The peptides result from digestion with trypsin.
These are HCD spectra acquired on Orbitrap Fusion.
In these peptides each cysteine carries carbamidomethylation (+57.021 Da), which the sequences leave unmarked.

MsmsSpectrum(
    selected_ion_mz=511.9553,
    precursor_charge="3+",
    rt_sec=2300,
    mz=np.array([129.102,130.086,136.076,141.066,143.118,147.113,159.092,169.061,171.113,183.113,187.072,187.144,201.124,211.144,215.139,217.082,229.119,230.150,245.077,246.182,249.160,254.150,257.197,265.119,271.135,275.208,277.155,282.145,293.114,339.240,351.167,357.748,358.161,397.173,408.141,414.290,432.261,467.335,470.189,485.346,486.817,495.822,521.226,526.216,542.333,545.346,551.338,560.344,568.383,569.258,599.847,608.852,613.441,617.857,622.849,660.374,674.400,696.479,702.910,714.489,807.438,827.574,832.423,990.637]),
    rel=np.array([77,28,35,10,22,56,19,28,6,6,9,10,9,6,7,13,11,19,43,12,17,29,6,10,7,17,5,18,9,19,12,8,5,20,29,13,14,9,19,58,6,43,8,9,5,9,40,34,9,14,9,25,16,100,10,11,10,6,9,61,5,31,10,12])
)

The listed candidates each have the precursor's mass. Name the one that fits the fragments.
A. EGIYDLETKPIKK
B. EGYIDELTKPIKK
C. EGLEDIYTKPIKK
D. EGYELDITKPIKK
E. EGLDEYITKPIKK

E
Looking at matched b and y ions, we get 10 for A, 11 for B, 12 for C, 11 for D and 15 for E.

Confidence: 99%
Annotation:
- y1-H2O, 129.102
- y1-NH3, 130.086
- Y immonium, 136.076
- int. GL-CO, 143.118
- y1, 147.113
- b2-H2O, 169.061
- int. GL, 171.113
- b2, 187.072
- int. IT-CO, 187.144
- int. LD-CO, 201.124
- int. PI, 211.144
- int. IT, 215.139
- int. DE-CO, 217.082
- int. LD, 229.119
- int. TK, 230.150
- int. DE, 245.077
- int. YI-CO, 249.160
- y2-H2O, 257.197
- int. EY-CO, 265.119
- y2, 275.208
- int. YI, 277.155
- b3-H2O, 282.145
- int. EY, 293.114
- int. KPI, 339.240
- y6^2, 357.748
- int. LDE, 358.161
- b4-H2O, 397.173
- int. DEY, 408.141
- y7^2, 414.290
- y4-H2O, 467.335
- y4, 485.346
- y8-H2O^2, 486.817
- y8^2, 495.822
- int. LDEY, 521.226
- b5-H2O, 526.216
- y9-H2O^2, 551.338
- y9^2, 560.344
- y10-H2O^2, 608.852
- y5, 613.441
- y10^2, 617.857
- y11^2, 674.400
- y6-H2O, 696.479
- y12^2, 702.910
- y6, 714.489
- y7, 827.574
- y8, 990.637
Likely interfering peptide: QDKDVDGDDLWVK, 3+, precursor 511.58. Ions: y2 246.182, y3 432.261, y4 545.346, y5 660.374, y7 832.423